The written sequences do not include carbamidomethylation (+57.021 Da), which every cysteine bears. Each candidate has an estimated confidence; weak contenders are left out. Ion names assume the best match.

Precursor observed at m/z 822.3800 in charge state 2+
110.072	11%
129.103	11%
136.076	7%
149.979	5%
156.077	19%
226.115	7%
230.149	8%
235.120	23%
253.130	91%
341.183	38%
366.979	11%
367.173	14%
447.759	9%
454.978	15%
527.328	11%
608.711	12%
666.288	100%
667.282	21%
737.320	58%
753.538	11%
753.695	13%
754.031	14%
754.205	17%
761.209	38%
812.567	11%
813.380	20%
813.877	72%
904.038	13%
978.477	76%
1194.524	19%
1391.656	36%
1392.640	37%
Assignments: y1 +H at 156.077; y2 +P at 253.130; y3 +N at 367.173; y6 +PSD at 666.288; y7 +A at 737.320; y11 at 1194.524; b2 +KT at 230.149; b9 at 978.477; b13 at 1391.656; y2-H2O at 235.120; prec-H2O^2+ at 813.380; prec-NH3^2+ at 813.877; immonium H at 110.072; immonium Y at 136.076
Rank 1: KTGYSQELAPSDNPH - firm
Modifications: none
Calculated mass: 1642.7587 Da
Error: -8.1 ppm
Source protein: Oncostatin-M-specific receptor subunit beta (OSMR, Q99650)
Residues: 616-630
Protein's organism: Homo sapiens
Measured neutral mass: 1642.745 Da
Order not fixed by the main ion series: K1-T2, G3-Y4, S5-L8, P10-D12

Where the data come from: Sample origin: Homo sapiens. Peptide fragmentation: HCD.